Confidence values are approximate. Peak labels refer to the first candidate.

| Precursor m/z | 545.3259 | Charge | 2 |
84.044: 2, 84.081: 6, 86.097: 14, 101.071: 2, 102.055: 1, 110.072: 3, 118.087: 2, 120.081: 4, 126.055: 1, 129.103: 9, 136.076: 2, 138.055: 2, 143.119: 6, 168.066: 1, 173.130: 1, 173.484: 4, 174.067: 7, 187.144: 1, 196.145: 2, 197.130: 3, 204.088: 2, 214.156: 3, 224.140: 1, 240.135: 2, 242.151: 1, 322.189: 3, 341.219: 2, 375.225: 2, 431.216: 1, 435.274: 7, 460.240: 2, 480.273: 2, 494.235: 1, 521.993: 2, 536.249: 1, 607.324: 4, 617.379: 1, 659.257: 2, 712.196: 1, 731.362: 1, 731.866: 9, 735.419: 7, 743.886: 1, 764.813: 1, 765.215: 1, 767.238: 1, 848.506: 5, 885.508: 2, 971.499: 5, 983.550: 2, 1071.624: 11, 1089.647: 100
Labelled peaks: 435.27 is y3 +FRL | 607.32 is y5 +GD | 735.42 is y6 +K | 848.51 is y7 +L | 242.15 is b2 +QL | 224.14 is b2-H2O | 101.07 is a1 | 214.16 is a2 | 1089.65 is parent | 84.04 is imm. Q-NH3 | 84.08 is imm. K-NH3 | 86.10 is imm. L/I | 120.08 is imm. F
Best match: QLLKGDFRL [confident, 98%]
Elemental formula: C50H84N14O13; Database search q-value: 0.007; Source protein: Leucine-rich repeat transmembrane protein FLRT2 (FLRT2, O43155); Location: 616-624; Precursor neutral mass: 1088.637 Da; Order taken from the database: Q1-L2, G5-D6, F7-L9

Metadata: The sample was taken from Homo sapiens. Sample details: run type: fraction series; strain: SK-N-MC expressing HLA-A*02:01; material: cells; health: Ewing sarcoma; treatment: untreated; extract: HLA class I peptides (bb7.2 immunoprecipitation); fraction: 5. The workflow contained no protease digestion step. Measurements were performed with Orbitrap Fusion as the instrument.